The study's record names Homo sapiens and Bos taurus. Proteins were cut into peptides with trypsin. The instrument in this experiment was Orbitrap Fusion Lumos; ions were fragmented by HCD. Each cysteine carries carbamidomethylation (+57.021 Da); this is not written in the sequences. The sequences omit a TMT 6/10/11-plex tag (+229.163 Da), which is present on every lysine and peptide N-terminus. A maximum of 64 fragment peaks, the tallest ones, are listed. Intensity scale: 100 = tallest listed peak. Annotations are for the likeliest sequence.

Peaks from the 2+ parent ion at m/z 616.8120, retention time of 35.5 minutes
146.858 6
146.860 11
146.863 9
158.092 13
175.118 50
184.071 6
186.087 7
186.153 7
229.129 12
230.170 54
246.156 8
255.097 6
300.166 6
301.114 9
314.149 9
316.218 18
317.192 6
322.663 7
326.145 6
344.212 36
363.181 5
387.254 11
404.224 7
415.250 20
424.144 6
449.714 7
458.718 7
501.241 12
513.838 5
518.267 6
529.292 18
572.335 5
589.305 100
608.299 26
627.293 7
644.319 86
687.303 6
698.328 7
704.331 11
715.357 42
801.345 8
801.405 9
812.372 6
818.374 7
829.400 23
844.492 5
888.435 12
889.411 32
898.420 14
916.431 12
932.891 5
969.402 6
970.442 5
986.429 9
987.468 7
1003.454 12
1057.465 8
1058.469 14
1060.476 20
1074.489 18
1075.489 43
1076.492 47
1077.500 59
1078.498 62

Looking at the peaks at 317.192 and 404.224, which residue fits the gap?
Gap: 87.032 | Match: serine (S) | Residue mass: 87.032

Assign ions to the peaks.
* 175.118 = y1+
* 246.156 = y2+
* 317.192 = y3+
* 404.224 = y4+
* 518.267 = y5+
* 589.305 = y6+
* 704.331 = y7+
* 818.374 = y8+
* 889.411 = y9+
* 344.212 = b1+
* 415.250 = b2+
* 529.292 = b3+
* 644.319 = b4+
* 715.357 = b5+
* 829.400 = b6+
* 916.431 = b7+
* 987.468 = b8+
* 158.092 = y1-NH3+
* 229.129 = y2-NH3+
* 300.166 = y3-NH3+
* 501.241 = y5-NH3+
* 687.303 = y7-NH3+
* 801.345 = y8-NH3+
* 627.293 = b4-NH3+
* 698.328 = b5-NH3+
* 812.372 = b6-NH3+
* 898.420 = b7-H2O+
* 970.442 = b8-NH3+
* 316.218 = a1+
* 387.254 = a2+
* 801.405 = a6+
* 888.435 = a7+
* 608.299 = parent-NH3++
* 186.087 = AN internal
* 301.114 = AND internal
* 230.170 = whole tag

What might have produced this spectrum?
NANDANSAAR
Match confidence: 99%

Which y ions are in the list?
y1, y2, y3, y4, y5, y6, y7, y8 and y9.